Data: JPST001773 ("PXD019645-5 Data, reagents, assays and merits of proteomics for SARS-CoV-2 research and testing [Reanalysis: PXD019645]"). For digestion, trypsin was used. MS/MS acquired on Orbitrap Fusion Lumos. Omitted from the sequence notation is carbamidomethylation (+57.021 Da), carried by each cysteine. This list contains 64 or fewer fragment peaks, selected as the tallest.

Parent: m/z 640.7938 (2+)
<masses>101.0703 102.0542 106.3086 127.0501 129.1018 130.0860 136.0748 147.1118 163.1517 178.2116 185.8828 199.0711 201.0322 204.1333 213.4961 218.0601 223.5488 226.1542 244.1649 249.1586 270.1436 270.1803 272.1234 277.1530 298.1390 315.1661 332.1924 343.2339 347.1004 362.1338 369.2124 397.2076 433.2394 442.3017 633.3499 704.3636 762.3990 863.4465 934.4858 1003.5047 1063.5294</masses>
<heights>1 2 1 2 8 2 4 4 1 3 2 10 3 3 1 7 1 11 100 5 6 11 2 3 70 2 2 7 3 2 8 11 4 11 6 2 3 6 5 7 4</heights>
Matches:
1. GCEATESLTQGK: 90%
Chemical formula: C50H85N15O22S
Calculated mass: 1279.5714 Da
Share of listed intensity explained: 17%
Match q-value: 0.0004
Neutral mass: 1279.573 Da
Peak labels: 147.1118 y1; 204.1333 y2; 332.1924 y3; 433.2394 y4; 633.3499 y6; 762.3990 y7; 863.4465 y8; 934.4858 y9; 1063.5294 y10; 218.0601 b2; 347.1004 b3; 129.1018 y1-H2O; 130.0860 y1-NH3; 315.1661 y3-NH3; 101.0703 Imm-Q; 102.0542 Imm-E